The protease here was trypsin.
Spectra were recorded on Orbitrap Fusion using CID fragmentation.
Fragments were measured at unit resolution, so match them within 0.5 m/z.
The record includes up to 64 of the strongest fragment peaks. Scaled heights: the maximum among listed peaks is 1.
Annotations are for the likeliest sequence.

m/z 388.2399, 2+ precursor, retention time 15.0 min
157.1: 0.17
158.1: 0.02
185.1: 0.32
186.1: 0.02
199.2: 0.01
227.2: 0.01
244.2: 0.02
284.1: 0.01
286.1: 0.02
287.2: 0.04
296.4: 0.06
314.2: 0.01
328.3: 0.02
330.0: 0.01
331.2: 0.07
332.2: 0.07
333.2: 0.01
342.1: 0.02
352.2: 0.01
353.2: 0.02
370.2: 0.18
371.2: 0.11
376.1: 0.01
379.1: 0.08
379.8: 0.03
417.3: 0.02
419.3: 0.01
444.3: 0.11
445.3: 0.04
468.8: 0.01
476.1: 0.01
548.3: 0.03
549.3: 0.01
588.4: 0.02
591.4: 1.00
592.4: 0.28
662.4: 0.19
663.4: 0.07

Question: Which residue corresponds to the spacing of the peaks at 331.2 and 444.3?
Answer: The spacing comes out at 113.1. That corresponds to leucine or isoleucine (L/I), residue mass 113.1.

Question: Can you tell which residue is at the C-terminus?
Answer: Lysine (K).

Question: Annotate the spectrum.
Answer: {"y5": 591.4, "b2": 185.1, "y5+i": 592.4, "y6": 662.4, "a2": 157.1, "y4": 444.3, "y3": 331.2, "y6+i": 663.4, "y5^2": 296.4, "b4": 445.3, "y5-18^2": 287.2}

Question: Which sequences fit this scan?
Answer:
1) IAFLSPK: 99%